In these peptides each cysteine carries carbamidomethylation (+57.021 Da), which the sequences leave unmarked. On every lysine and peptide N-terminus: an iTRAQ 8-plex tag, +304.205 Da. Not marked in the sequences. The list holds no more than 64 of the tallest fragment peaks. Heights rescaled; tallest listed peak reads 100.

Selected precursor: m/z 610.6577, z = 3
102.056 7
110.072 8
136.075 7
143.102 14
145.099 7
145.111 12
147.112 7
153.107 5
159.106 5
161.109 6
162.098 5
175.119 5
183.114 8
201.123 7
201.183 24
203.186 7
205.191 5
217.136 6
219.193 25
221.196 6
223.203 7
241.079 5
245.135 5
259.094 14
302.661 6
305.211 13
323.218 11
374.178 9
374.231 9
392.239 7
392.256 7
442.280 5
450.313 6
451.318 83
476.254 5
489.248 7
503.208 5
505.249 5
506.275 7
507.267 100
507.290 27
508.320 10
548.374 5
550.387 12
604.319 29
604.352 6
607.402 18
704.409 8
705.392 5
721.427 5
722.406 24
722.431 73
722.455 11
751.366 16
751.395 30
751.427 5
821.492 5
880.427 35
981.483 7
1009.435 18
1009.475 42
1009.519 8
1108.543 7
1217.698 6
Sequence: SDPFEEVN[Deamidated]GVK
Conf.: 0.99
Formula: C67[13C]14H128N18[15N]2O27; Precursor mass error: -8.5 ppm; Bond coverage: 10 of 10; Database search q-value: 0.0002
Assignments:
m/z 451.318: y1 +K
m/z 550.387: y2 +V
m/z 607.402: y3 +G
m/z 722.431: y4 +N[Deamidated]
m/z 821.492: y5 +V
m/z 392.239: b1 +S
m/z 507.267: b2 +D
m/z 604.319: b3 +P
m/z 751.395: b4 +F
m/z 880.427: b5 +E
m/z 1009.475: b6 +E
m/z 1108.543: b7 +V
m/z 705.392: y4-NH3
m/z 489.248: b2-H2O
m/z 981.483: a6
m/z 503.208: int. PFEE
m/z 305.211: tag ion

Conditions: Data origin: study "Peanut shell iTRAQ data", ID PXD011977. Material from Arachis hypogaea was analysed. Experimental condition: run type: fraction series; material: shell; extract: high-pH reversed-phase peptide fraction; itraq channels: mixed treatment conditions. Digested with trypsin. The experiment used TripleTOF 5600 as its mass spectrometer.